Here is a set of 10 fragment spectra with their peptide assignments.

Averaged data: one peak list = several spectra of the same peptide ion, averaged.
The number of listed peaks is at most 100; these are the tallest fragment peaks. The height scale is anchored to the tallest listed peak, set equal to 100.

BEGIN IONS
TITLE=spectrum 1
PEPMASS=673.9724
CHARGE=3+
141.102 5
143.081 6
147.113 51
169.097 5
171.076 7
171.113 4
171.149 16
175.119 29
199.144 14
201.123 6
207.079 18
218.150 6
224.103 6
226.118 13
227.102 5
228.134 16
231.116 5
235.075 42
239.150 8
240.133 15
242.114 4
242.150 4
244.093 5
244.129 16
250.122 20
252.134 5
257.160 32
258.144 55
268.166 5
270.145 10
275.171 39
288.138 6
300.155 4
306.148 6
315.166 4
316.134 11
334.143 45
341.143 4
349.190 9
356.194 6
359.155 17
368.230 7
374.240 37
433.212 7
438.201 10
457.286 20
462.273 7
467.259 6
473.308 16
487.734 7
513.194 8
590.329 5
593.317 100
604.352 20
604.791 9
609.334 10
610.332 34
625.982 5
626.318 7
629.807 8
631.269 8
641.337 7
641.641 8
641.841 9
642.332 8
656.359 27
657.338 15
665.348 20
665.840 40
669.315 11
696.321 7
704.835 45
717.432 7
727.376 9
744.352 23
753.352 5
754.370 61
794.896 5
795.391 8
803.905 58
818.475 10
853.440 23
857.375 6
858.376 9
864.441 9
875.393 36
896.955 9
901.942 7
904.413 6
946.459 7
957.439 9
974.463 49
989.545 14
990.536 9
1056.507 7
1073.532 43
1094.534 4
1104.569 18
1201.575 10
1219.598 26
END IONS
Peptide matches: {"M(ox)SVVVAENTEHHQLVC(ph)K": "90%"}
Theoretical neutral mass: 2018.8955 Da
Explained intensity: 13%
Annotated peaks: 147.11 is y1+, 171.08 is b2-CH4SO+, 207.08 is a2+, 235.08 is b2+, 270.15 is b3-CH4SO+, 306.15 is a3+, 316.13 is b3-H2O+, 334.14 is b3+, 433.21 is b4+, 641.34 is p-H3PO4+++

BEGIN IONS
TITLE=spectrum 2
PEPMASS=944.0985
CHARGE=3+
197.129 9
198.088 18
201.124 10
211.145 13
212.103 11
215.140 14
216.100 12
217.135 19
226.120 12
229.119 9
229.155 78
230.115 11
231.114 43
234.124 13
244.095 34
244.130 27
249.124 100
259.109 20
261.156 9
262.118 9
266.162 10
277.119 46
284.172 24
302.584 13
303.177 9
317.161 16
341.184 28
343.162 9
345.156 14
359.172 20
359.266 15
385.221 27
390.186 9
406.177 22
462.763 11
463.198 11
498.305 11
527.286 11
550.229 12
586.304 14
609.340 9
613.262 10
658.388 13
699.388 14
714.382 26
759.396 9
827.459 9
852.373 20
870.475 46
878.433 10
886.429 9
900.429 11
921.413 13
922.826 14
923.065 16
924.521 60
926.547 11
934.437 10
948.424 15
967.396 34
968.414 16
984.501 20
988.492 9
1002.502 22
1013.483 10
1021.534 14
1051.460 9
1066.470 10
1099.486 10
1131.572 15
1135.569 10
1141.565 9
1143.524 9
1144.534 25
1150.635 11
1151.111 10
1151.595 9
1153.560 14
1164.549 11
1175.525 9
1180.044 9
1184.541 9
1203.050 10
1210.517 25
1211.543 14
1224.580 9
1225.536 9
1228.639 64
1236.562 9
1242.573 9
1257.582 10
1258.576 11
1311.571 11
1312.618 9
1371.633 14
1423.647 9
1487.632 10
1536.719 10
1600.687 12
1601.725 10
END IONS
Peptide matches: {"EFFGSSQLSQFMDQNN(mmts)PLSEITHK": "90%"}
Theoretical neutral mass: 2829.2738 Da
Explained intensity: 25%
Annotated peaks: 249.12 is a2+, 259.11 is b2-H2O+, 266.16 is y2-H2O+, 277.12 is b2+, 284.17 is y2+, 385.22 is y3+, 406.18 is b3-H2O+, 462.76 is y8++, 463.20 is b4-H2O+, 498.31 is y4+, 550.23 is b5-H2O+, 609.34 is y5-H2O+, 714.38 is y6+, 827.46 is y7+, 924.52 is y8+, 1258.58 is b11+, 1487.63 is b13-NH3+

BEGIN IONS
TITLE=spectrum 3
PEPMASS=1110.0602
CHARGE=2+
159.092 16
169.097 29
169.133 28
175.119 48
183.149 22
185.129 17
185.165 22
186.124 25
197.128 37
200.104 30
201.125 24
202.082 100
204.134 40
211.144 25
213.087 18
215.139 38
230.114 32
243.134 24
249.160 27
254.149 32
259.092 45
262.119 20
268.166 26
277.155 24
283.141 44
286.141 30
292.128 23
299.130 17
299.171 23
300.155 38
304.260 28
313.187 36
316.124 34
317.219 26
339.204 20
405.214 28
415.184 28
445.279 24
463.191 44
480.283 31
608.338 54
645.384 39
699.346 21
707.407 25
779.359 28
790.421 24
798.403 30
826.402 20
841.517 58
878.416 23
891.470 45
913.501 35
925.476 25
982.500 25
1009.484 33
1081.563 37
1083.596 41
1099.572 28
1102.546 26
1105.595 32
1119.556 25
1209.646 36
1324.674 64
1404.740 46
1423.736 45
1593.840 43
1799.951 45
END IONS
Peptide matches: {"NSNFFGLV(ox)DGLNFAVQYLGK": "99%"}
Theoretical neutral mass: 2218.1059 Da
Explained intensity: 26%
Annotated peaks: 186.12 is y2-H2O+, 202.08 is b2+, 204.13 is y2+, 286.14 is int DGL, 299.17 is int AVQ, 316.12 is b3+, 317.22 is y3+, 405.21 is int QYL, 463.19 is b4+, 480.28 is y4+, 608.34 is y5+, 707.41 is y6+, 1209.65 is y11+, 1324.67 is y12+

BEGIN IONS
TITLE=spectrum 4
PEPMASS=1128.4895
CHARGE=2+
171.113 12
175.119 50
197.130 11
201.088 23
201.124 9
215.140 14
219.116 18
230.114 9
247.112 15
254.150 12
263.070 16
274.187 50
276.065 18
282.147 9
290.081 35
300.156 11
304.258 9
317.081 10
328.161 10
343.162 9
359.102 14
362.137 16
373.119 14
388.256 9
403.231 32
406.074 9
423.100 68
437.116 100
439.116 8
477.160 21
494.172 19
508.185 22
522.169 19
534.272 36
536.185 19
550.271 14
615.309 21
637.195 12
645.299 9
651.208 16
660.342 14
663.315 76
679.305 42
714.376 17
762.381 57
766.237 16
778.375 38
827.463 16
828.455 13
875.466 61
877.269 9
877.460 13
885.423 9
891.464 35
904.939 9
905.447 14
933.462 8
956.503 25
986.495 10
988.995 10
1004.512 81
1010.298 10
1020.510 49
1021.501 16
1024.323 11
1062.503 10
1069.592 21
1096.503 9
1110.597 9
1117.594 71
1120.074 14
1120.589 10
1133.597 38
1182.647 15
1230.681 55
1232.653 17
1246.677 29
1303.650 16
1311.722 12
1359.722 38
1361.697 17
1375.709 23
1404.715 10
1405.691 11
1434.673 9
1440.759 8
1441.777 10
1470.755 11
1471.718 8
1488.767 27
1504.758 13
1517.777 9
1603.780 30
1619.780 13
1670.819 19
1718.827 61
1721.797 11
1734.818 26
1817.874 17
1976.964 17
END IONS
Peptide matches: {"C(cam)DM(ox)VD(ox)DEELLELVEMEVR": "99%"}
Theoretical neutral mass: 2254.9644 Da
Explained intensity: 40%
Annotated peaks: 175.12 is y1+, 274.19 is y2+, 276.07 is b2+, 359.10 is b3-CH4SO+, 362.14 is int DM(ox)V, 403.23 is y3+, 423.10 is b3+, 494.17 is a4+, 522.17 is b4+, 534.27 is y4+, 645.30 is y5-H2O+, 663.32 is y5+, 762.38 is y6+, 875.47 is y7+, 986.50 is y8-H2O+, 1004.51 is y8+, 1096.50 is p-CH4SO++, 1117.59 is y9+, 1230.68 is y10+, 1359.72 is y11+, 1470.76 is y12-H2O+, 1488.77 is y12+, 1603.78 is y13+, 1734.82 is y14+

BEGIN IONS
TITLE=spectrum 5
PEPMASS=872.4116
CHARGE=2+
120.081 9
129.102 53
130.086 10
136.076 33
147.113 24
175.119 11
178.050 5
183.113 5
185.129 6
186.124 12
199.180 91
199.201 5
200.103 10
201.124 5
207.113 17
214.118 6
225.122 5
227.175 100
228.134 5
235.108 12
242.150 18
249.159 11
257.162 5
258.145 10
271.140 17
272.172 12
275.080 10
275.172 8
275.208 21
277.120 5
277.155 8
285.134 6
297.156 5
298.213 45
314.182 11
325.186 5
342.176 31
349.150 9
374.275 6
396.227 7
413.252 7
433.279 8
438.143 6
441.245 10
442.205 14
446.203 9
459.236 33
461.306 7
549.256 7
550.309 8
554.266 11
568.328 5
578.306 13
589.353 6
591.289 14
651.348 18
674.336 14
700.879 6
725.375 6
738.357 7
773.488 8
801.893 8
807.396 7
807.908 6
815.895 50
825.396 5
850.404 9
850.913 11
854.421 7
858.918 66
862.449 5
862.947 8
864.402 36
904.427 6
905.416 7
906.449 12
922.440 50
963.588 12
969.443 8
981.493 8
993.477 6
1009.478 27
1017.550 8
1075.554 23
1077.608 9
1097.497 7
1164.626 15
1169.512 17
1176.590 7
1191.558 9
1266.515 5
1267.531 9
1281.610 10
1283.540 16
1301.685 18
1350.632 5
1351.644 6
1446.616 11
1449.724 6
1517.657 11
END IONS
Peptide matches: {"LLAYNC(cam)SPSF(ox)NWQK": "99%"}
Theoretical neutral mass: 1742.8086 Da
Explained intensity: 38%
Annotated peaks: 120.08 is F immonium, 129.10 is y1-H2O+, 130.09 is y1-NH3+, 136.08 is Y immonium, 147.11 is y1+, 199.18 is a2+, 227.18 is b2+, 257.16 is y2-H2O+, 258.15 is y2-NH3+, 275.17 is y2+, 298.21 is b3+, 349.15 is int AYN, 438.14 is int YNC(cam), 738.36 is y5+, 807.40 is y6-H2O+, 825.40 is y6+, 904.43 is y7-H2O+, 905.42 is y7-NH3+, 922.44 is y7+, 1009.48 is y8+, 1169.51 is b10+, 1446.62 is y11+, 1517.66 is y12+

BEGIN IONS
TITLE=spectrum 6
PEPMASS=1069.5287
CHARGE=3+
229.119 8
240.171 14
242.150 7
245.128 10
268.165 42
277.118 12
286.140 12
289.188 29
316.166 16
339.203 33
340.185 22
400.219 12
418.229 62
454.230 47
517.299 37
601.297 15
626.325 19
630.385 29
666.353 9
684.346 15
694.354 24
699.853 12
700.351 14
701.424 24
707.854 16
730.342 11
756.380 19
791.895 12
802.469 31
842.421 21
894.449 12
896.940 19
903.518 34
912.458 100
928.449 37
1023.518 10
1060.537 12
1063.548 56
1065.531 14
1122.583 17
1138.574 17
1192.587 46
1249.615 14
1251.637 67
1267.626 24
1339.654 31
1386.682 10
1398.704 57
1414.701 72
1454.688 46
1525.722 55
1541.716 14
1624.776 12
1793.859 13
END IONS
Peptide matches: {"LDGASLHFAPLEF(ox)PAVADFEC(cam)TTALVEAAK": "99%"}
Theoretical neutral mass: 3205.5642 Da
Explained intensity: 78%
Annotated peaks: 229.12 is b2+, 242.15 is int AVA, 268.17 is int PAV, 277.12 is int FE, 286.14 is b3+, 289.19 is y3+, 316.17 is int FAP, 339.20 is int PAVA, 340.19 is int PLE, 400.22 is y4-H2O+, 418.23 is y4+, 454.23 is int PAVAD, 517.30 is y5+, 601.30 is int PAVADF, 626.33 is b12++, 630.39 is y6+, 666.35 is a7+, 694.35 is b7+, 701.42 is y7+, 707.85 is b13++, 756.38 is b14++, 791.90 is b15++, 802.47 is y8+, 894.45 is b9-H2O+, 896.94 is y17++, 903.52 is y9+, 912.46 is b9+, 1063.55 is y10+, 1122.58 is b11+, 1192.59 is y11+, 1251.64 is b12+, 1339.65 is y12+, 1414.70 is b13+, 1454.69 is y13+, 1525.72 is y14+, 1624.78 is y15+

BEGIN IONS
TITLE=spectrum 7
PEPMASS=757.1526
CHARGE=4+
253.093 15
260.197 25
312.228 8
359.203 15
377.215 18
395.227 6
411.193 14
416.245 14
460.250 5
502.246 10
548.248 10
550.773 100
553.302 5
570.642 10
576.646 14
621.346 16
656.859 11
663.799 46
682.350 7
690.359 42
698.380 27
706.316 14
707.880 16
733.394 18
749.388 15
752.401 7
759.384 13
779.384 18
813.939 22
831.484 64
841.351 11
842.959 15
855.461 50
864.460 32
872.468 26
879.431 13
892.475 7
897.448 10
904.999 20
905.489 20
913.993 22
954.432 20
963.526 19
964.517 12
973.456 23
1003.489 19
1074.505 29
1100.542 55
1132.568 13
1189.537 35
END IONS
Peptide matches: {"LVHRDPLPGAQQTVNTVVPPSLSAHC(triox)LK": "90%"}
Theoretical neutral mass: 3024.5815 Da
Explained intensity: 58%
Annotated peaks: 260.20 is y2+, 395.23 is int PPSL, 411.19 is y3+, 416.25 is b7++, 502.25 is y9++, 548.25 is y4+, 550.77 is y10++, 553.30 is int PPSLSA, 576.65 is b16+++, 621.35 is b5+, 656.86 is b12++, 698.38 is b13-H2O++, 706.32 is y6+, 813.94 is b15++, 831.48 is b7+, 855.46 is b16-H2O++, 864.46 is b16++, 872.47 is b25+++, 905.00 is b17-H2O++, 905.49 is b17-NH3++, 913.99 is b17++, 963.53 is b18++, 1003.49 is y9+, 1100.54 is y10+

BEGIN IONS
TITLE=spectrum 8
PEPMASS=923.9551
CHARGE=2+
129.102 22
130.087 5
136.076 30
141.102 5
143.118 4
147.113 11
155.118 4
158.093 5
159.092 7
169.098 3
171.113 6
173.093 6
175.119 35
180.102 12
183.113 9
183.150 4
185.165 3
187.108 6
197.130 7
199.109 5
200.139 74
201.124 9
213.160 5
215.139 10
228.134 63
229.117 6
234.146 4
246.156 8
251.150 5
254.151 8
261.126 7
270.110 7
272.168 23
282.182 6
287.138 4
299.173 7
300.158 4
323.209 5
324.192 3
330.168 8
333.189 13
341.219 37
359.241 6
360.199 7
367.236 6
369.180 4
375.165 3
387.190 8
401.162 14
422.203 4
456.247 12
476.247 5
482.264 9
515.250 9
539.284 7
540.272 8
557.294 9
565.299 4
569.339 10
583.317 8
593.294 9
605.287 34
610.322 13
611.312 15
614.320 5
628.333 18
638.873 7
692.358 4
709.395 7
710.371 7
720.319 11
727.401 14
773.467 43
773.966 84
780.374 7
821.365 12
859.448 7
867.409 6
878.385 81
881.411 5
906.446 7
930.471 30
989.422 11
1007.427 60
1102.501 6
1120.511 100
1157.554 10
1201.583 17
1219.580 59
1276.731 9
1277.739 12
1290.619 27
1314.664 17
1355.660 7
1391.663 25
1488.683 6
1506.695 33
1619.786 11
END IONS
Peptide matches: {"NLLDTAVLEGTDEE(me)SAR": "95%", "NLLDTAVLEGTDE(me)ESAR": "5%"}
Same sequence; the site is what is uncertain.
Theoretical neutral mass: 1845.8956 Da
Explained intensity: 60%
Annotated peaks (top candidate): 143.12 is int AV-CO, 158.09 is y1-NH3+, 171.11 is int AV, 173.09 is int TA, 175.12 is y1+, 185.17 is int VL-CO, 200.14 is a2+, 201.12 is int LD-CO, 213.16 is int VL, 228.13 is b2+, 229.12 is int LD, 246.16 is y2+, 300.16 is int LEG, 323.21 is b3-H2O+, 324.19 is b3-NH3+, 330.17 is int LDT, 333.19 is y3+, 341.22 is b3+, 387.19 is int DTAV, 456.25 is b4+, 476.25 is y4+, 539.28 is b5-H2O+, 540.27 is b5-NH3+, 557.29 is b5+, 605.29 is y5+, 610.32 is b6-H2O+, 628.33 is b6+, 709.40 is b7-H2O+, 710.37 is b7-NH3+, 720.32 is y6+, 727.40 is b7+, 821.37 is y7+, 878.39 is y8+, 989.42 is y9-H2O+, 1007.43 is y9+, 1102.50 is y10-H2O+, 1120.51 is y10+, 1219.58 is y11+, 1290.62 is y12+, 1391.66 is y13+, 1488.68 is y14-H2O+, 1506.70 is y14+, 1619.79 is y15+

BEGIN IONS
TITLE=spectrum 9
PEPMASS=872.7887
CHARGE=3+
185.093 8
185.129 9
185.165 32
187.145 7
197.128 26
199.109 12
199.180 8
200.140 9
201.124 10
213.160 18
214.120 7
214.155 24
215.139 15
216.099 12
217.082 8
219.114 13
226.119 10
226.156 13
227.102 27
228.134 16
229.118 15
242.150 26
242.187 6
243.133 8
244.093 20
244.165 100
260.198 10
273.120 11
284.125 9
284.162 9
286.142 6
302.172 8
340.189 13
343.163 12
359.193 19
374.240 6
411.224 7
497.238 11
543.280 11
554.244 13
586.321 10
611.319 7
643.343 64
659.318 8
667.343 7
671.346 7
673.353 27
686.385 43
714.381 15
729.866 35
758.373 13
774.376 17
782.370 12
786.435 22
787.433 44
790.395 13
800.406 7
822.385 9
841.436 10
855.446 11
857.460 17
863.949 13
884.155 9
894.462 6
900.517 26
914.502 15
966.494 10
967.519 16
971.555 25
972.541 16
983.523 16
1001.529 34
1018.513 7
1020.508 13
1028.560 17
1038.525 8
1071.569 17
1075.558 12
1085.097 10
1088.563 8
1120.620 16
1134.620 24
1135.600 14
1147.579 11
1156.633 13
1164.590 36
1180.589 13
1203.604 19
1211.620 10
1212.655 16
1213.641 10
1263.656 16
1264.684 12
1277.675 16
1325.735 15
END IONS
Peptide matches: {"AT(ox)LKPEGQAALDQLYSQLSNLDPK": "99%"}
Theoretical neutral mass: 2615.3443 Da
Explained intensity: 26%
Annotated peaks: 226.16 is y2-H2O+, 244.17 is y2+, 284.13 is int PEG, 284.16 is b3-H2O+, 302.17 is b3+, 343.16 is int NLD, 359.19 is y3+, 586.32 is y5+, 673.35 is y6+, 786.44 is y7+, 841.44 is b8+, 894.46 is b9-H2O+, 914.50 is y8+, 966.49 is b10-NH3+, 983.52 is b10+, 1001.53 is y9+, 1147.58 is y10-NH3+, 1164.59 is y10+, 1211.62 is b12+, 1277.68 is y11+

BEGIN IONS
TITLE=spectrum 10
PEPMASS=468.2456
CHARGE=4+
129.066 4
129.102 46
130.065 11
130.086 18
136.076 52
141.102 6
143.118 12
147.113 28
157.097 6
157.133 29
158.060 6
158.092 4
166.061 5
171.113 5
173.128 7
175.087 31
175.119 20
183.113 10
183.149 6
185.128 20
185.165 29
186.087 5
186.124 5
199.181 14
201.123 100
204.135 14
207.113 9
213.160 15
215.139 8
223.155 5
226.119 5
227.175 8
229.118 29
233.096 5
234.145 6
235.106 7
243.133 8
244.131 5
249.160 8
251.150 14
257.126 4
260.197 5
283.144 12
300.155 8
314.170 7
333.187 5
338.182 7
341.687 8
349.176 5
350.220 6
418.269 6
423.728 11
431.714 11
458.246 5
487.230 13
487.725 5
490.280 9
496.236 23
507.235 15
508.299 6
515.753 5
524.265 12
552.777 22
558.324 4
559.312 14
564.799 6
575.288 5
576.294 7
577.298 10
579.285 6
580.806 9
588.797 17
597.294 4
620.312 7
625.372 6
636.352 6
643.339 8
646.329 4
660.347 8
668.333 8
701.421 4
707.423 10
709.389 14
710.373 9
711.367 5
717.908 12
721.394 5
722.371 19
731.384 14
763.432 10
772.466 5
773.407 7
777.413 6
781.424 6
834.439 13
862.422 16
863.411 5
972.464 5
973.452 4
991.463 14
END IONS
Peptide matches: {"VLHSAWL(ox)NSHYQTGLK": "99%"}
Theoretical neutral mass: 1868.9533 Da
Explained intensity: 35%
Annotated peaks: 129.10 is y1-H2O+, 130.09 is y1-NH3+, 136.08 is Y immonium, 147.11 is y1+, 185.17 is a2+, 201.12 is y4-NH3++, 213.16 is b2+, 260.20 is y2+, 338.18 is int LHS, 350.22 is b3+, 418.27 is y4+, 423.73 is y7++, 458.25 is y8-H2O++, 490.28 is b5-H2O+, 515.75 is y9-NH3++, 524.27 is y9++, 575.29 is b15+++, 588.80 is y10++, 709.39 is y6+, 862.42 is b15++

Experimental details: In terms of species, the sample is from Escherichia coli. Fragmentation type: HCD.